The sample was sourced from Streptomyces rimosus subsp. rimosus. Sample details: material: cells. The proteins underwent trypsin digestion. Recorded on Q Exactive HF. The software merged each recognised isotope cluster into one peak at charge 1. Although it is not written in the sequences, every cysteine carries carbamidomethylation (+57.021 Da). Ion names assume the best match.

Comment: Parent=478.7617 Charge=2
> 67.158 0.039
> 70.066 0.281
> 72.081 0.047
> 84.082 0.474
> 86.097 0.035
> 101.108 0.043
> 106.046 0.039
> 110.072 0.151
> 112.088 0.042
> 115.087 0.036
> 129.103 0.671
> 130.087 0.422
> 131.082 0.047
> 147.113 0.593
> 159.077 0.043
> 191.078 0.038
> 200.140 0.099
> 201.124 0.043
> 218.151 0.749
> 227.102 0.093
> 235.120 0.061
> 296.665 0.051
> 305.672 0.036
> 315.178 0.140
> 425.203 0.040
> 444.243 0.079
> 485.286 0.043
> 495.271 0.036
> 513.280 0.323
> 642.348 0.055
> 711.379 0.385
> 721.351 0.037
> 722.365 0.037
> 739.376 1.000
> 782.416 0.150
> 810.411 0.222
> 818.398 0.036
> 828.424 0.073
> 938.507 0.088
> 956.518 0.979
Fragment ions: y1 = 147.113, y2 = 218.151, y4 = 444.243, y6 = 642.348, b2 = 159.077, b3 = 315.178, b5 = 513.280, b6++ = 305.672, b7 = 739.376, b8 = 810.411, y1-H2O = 129.103, y1-NH3 = 130.087, y2-H2O = 200.140, y2-NH3 = 201.124, b5-H2O = 495.271, b6-H2O++ = 296.665, a2 = 131.082, a5 = 485.286, a7 = 711.379, a8 = 782.416, precursor = 956.518, internal PE = 227.102, internal PTPE = 425.203, immonium P = 70.066, immonium K-NH3 = 84.082, immonium K = 101.108, immonium R-NH3 = 112.088
Proposed peptide: ASRPTPEAK, high, 99%
Modified residues: none
Error: +0.2 ppm
Share of listed intensity explained: 91%
Bond coverage: 6 of 8
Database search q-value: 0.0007
Neutral mass: 955.509 Da